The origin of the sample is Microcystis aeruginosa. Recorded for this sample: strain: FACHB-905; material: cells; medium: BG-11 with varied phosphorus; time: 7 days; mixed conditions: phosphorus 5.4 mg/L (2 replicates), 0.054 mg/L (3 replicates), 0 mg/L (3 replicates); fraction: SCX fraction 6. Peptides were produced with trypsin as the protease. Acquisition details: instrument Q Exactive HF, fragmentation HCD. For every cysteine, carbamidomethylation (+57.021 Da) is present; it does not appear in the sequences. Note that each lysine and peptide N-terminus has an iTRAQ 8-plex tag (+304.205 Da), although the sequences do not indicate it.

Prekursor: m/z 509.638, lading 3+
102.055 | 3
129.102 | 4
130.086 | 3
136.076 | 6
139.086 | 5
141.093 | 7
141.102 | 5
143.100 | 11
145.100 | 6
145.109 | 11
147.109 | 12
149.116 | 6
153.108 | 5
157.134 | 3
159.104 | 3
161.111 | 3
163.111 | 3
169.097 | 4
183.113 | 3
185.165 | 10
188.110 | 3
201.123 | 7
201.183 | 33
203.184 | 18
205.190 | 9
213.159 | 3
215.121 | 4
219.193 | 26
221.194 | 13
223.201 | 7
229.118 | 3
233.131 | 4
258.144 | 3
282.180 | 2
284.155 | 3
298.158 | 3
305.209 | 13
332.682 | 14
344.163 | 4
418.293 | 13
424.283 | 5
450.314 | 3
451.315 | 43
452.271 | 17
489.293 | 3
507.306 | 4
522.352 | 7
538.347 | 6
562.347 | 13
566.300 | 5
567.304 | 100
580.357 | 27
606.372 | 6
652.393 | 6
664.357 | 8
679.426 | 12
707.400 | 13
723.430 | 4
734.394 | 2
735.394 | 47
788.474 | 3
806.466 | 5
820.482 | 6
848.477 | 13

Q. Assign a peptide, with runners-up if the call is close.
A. FDPALVEK - 0.99

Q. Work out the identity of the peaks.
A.
- 451.32: y1
- 580.36: y2
- 679.43: y3
- 567.30: b2
- 664.36: b3
- 735.39: b4
- 848.48: b5
- 562.35: y2-H2O
- 424.28: a1
- 707.40: a4
- 820.48: a5
- 141.10: internal PA-CO
- 169.10: internal PA
- 185.17: internal LV-CO
- 201.12: internal VE-CO
- 213.16: internal LV
- 229.12: internal VE
- 282.18: internal PAL
- 102.06: immonium E
- 305.21: intact tag

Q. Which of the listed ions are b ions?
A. b2, b3, b4 and b5.

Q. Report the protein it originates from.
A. Putative sensor protein (MAE_56750, B0JHT5), residues 420 to 427.